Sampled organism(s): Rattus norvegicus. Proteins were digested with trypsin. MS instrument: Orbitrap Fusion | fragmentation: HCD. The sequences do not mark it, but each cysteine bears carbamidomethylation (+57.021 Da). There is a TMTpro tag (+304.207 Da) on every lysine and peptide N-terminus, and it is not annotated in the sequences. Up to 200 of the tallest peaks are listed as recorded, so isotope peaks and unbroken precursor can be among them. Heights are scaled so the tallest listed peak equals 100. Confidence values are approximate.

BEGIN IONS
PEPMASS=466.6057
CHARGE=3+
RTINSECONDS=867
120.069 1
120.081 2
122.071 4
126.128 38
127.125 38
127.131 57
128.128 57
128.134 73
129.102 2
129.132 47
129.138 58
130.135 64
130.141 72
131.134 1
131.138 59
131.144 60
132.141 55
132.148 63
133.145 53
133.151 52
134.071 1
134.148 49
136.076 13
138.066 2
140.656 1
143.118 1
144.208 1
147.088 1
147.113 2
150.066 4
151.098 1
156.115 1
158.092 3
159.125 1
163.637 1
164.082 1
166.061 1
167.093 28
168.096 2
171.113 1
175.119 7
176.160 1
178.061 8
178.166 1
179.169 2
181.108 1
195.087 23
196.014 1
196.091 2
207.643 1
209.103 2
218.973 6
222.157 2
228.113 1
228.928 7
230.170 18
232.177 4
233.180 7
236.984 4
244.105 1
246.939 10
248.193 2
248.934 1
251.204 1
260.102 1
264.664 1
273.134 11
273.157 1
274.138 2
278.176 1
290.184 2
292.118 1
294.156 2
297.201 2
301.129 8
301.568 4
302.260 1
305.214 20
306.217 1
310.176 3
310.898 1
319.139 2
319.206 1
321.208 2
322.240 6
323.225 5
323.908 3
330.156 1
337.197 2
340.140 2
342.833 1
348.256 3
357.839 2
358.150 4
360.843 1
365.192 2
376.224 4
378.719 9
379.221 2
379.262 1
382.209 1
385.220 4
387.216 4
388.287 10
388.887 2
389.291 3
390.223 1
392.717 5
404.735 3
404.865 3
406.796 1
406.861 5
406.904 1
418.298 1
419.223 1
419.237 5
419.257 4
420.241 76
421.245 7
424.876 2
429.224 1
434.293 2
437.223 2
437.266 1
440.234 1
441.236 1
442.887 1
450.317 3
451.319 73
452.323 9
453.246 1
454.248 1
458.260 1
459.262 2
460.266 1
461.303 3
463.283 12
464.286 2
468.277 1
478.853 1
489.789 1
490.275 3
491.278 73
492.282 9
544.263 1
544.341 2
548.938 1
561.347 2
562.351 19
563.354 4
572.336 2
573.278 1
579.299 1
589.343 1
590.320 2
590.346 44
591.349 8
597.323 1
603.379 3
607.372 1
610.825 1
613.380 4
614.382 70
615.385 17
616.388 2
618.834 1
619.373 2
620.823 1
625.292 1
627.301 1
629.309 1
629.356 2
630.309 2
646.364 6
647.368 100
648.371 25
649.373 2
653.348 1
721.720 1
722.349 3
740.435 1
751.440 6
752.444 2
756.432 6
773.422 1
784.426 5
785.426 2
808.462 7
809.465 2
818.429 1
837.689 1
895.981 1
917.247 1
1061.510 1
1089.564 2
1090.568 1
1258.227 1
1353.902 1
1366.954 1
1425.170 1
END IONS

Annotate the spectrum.
451.32	y1 +K
614.38	y2 +Y
751.44	y3 +H
376.22	y3++
808.46	y4 +G
404.74	y4++
489.79	y6++ +AV
420.24	b1 +D
491.28	b2 +A
590.35	b3 +V
647.37	b4 +G
784.43	b5 +H
392.72	b5++
434.29	y1-NH3
572.34	b3-H2O
629.36	b4-H2O
463.28	a2
562.35	a3
619.37	a4
756.43	a5
143.12	int. AV-CO
167.09	int. GH-CO
171.11	int. AV
195.09	int. GH
273.13	int. HY-CO
294.16	int. VGH
301.13	int. HY
358.15	int. GHY
365.19	int. AVGH
136.08	imm(Y)
305.21	intact tag
126.13	reporter
127.13	reporter
127.13	reporter
128.13	reporter
128.13	reporter
129.13	reporter
129.14	reporter
130.14	reporter
130.14	reporter
131.13	reporter
131.14	reporter
131.14	reporter
132.14	reporter
132.15	reporter
133.15	reporter
133.15	reporter
134.15	reporter
168.10	int. GH-CO isotope
196.09	int. GH isotope
274.14	int. HY-CO isotope
306.22	intact tag isotope
421.25	b1 isotope
452.32	y1 isotope
464.29	a2 isotope
492.28	b2 isotope
563.35	a3 isotope
591.35	b3 isotope
615.39	y2 isotope
616.39	y2 2nd isotope
648.37	b4 isotope
649.37	b4 2nd isotope
752.44	y3 isotope
785.43	b5 isotope
809.47	y4 isotope

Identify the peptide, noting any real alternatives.
DAVGHYK (0.99)